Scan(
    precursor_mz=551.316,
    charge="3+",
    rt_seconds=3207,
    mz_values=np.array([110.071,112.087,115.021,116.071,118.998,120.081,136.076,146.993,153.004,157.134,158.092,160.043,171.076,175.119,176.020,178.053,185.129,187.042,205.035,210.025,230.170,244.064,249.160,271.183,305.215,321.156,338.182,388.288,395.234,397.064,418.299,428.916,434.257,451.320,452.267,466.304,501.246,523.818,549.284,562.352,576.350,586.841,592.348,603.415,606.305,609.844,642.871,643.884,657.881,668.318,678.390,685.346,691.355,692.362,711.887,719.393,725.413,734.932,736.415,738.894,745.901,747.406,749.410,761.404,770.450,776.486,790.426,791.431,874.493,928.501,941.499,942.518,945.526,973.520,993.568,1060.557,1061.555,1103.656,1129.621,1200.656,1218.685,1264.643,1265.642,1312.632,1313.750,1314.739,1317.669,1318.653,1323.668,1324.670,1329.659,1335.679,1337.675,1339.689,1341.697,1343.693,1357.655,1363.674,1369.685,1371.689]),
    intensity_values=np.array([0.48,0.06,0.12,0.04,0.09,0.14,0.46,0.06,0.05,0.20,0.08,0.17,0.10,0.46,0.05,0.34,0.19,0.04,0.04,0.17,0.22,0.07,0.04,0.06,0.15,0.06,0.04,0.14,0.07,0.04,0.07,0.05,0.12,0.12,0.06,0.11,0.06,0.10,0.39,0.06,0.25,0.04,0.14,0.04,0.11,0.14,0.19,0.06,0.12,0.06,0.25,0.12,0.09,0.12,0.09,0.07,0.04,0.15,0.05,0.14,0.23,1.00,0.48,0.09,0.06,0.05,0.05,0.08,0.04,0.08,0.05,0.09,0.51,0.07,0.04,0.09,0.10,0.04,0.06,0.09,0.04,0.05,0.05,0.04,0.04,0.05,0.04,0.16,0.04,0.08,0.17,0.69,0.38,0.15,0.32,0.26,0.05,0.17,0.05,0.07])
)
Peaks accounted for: Imm-R-NH3 = 112.087 | Imm-Y = 136.076 | y1-NH3 = 158.092 | y1 = 175.119 | tag ion = 305.215 | y2-NH3 = 321.156 | y2 = 338.182 | b1 = 434.257 | y3 = 501.246 | y5++ = 523.818 | b2 = 549.284 | b5++ = 576.350 | b3 = 606.305 | y7++ = 609.844 | b6++ = 657.881 | b4 = 719.393 | y6 = 1103.656 | y7 = 1218.685
Best match: (+304.21)-EDGLK(+304.21)YYR
Confidence: 99%
Other candidates: none found
Modifications: a TMTpro tag on the N-terminus and a TMTpro tag on K5
Formula: C63[13C]14H120N14[15N]4O21
Explained intensity: 20%
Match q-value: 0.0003
Protein match: Pyruvate dehydrogenase E1 component subunit alpha, somatic form, mitochondrial (Pdha1, P35486)
Location: 59-66
Neutral mass: 1650.926 Da

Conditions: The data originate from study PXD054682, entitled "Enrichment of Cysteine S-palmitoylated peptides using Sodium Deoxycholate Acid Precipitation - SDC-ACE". Species listed for the study: Acyrthosiphon pisum and Mus musculus. Conditions of this sample: material: tissue membrane protein fraction (pooled TMT mix of six tissues); tmt channels: kidney, heart, brain, liver, brown adipose tissue, white adipose tissue (2 replicates each), tissue mixture; extract: SDC-ACE enriched de-palmitoylated peptides; method: TMTpro labelling, high pH RP fractionation, Orbitrap Exploris 480, HCD; fraction: high pH fraction 05. Enzyme used for proteolysis: trypsin. Note that fragmentation was by HCD.